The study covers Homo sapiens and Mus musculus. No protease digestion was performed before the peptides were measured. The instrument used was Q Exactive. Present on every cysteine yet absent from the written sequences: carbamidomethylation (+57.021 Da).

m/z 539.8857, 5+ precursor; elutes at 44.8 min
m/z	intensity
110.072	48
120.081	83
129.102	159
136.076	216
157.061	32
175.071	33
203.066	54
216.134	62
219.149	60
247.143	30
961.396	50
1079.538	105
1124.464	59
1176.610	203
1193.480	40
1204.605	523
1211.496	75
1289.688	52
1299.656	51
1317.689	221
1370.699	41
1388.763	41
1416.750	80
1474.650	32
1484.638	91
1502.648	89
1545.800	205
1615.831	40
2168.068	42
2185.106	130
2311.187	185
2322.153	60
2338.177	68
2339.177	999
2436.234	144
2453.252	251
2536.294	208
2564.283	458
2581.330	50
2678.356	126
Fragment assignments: y22²⁺ 1299.656; b18 2185.106; b20 +PG 2339.177; b21 +P 2436.234; b22 +Q 2564.283; y14-H2O 1615.831; y22-NH3 2581.330; b18-NH3 2168.068; b20-NH3 2322.153; a20 2311.187; a22 2536.294; imm. F 120.081; imm. Y 136.076
Peptide call: PDRSMKLSFRTRAYGFRDPGPQL (uncertain)